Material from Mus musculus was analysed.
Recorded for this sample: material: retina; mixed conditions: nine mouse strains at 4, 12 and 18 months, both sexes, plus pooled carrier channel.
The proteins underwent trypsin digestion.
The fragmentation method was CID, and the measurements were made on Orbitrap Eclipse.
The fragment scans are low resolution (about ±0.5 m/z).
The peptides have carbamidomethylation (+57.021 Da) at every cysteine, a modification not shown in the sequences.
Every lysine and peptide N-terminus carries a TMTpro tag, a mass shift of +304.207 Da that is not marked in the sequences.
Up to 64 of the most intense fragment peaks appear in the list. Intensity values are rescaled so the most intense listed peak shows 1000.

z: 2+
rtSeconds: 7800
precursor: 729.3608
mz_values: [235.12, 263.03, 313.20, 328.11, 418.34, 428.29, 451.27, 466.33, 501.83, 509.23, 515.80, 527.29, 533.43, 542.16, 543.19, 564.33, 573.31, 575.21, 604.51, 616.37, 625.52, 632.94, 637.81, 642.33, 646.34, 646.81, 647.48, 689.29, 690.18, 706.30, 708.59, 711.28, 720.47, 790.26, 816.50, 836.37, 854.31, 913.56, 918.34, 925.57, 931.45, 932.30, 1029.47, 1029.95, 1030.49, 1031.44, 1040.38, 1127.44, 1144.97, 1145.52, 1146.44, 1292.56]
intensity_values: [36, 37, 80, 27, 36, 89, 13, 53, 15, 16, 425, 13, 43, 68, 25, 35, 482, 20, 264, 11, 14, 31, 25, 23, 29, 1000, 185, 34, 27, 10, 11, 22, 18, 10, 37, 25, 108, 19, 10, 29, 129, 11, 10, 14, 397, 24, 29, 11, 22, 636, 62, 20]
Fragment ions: 1145.52 -> b8 | 1030.49 -> b7 | 604.51 -> b3 | 931.45 -> b6 | 854.31 -> y7 | 428.29 -> y3 | 313.20 -> y2 | 1146.44 -> b8 M+1 | 533.43 -> b2 | 816.50 -> b5 | 418.34 -> b1 | 925.57 -> y8 | 1040.38 -> y9 | 836.37 -> y7-18 | 1031.44 -> b7 M+1 | 642.33 -> y5 | 1292.56 -> b9 | 527.29 -> y4 | 932.30 -> b6 M+1
Putative IDs: {"LDAPDDVDFF": "very strong, 99%"}
Share of listed intensity explained: 43%
Bonds covered: 8 of 9
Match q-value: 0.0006
Source protein: Serrate RNA effector molecule homolog (Srrt, Q99MR6)
Residues: 866-875
Measured neutral mass: 1456.707 Da
Peptide ends: one end was not made by the enzyme
Order not shown by the fragments: P4-D5